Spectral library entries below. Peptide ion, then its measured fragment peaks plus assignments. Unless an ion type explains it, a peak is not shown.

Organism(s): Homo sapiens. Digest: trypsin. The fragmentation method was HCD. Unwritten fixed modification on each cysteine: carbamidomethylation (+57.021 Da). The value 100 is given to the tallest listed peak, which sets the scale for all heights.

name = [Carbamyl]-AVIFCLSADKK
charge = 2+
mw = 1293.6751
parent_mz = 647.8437
        mz       Int. assignment
   115.050         11       b_1+
   120.081         17      Imm-F
   129.102         17   y_1-H2O+
   130.086          7   y_1-NH3+
   147.112         17       y_1+
   173.128         13  int LS-CO
   185.164          7  int VI-CO
   186.123         15       a_2+
   201.123         17     int LS
   213.159          4     int VI
   214.118        100       b_2+
   233.164          7  int IF-CO
   244.129          3     int DK
   261.159          5     int IF
   275.207         20       y_2+
   299.207         10       a_3+
   308.105          4     int FC
   327.202         40       b_3+
   390.234          5       y_3+
   421.190          6    int IFC
   461.271          6       y_4+
   474.270          9       b_4+
   484.746         15      y_8++
   541.287         19      y_9++
   548.302         16       y_5+
   590.822          8     y_10++
   639.333          4 precursor-NH3++
   661.386         14       y_6+
   804.394          3   y_7-NH3+
   821.416         37       y_7+
   968.484         77       y_8+
  1081.569         32       y_9+
Match confidence: 99%